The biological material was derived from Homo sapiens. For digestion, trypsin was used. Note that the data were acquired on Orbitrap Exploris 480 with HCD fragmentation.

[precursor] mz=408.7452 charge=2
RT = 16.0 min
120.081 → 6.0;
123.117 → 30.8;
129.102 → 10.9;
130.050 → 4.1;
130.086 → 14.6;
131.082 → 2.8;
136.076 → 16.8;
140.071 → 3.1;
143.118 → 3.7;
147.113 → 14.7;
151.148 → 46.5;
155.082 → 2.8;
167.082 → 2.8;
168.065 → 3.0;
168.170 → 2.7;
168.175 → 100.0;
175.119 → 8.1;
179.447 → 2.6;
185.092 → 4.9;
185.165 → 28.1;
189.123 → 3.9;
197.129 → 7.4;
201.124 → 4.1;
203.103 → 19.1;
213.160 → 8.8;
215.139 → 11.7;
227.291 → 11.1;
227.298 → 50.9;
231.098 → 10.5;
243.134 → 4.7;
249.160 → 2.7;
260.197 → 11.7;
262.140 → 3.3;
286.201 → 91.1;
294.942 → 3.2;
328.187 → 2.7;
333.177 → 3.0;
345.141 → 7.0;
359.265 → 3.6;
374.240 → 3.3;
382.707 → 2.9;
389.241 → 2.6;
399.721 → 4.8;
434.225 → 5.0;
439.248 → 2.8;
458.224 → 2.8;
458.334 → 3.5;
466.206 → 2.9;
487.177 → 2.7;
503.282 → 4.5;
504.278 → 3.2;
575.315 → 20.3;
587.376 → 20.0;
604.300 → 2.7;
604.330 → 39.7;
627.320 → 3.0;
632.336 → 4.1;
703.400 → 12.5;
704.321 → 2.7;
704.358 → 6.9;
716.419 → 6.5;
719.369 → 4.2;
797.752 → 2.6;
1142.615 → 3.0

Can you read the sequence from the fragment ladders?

With a charge of 2+, the precursor at m/z 408.7452 amounts to 815.476 Da as a neutral molecule.

The y series goes from the C-terminus, and its starting value is water plus a proton (19.018):
y1 147.113: +128.095 = K
y2 260.197: +113.084 = L/I
y3 374.240: +114.043 = N
y4 503.282: +129.042 = E
y5 604.330: +101.048 = T
y6 703.400: +99.070 = V
Mass difference, last y ion to MH+: 113.08 = L/I

The matching peptide is LVTENLK; 815.475 Da is its calculated mass. Caveat: nothing in these steps tells L from I.

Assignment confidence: secure, 99%
Identified fragments: {"y1": 147.11, "y2": 260.20, "y3": 374.24, "y4": 503.28, "y5": 604.33, "y6": 703.40, "b2": 213.16, "y1-H2O": 129.10, "y1-NH3": 130.09, "a2": 185.17}
Further peaks fit a co-eluting peptide: TEEVVLK (2+, m/z 409.24): b2 231.10, y3 359.27, y4 458.33, y5 587.38, y6 716.42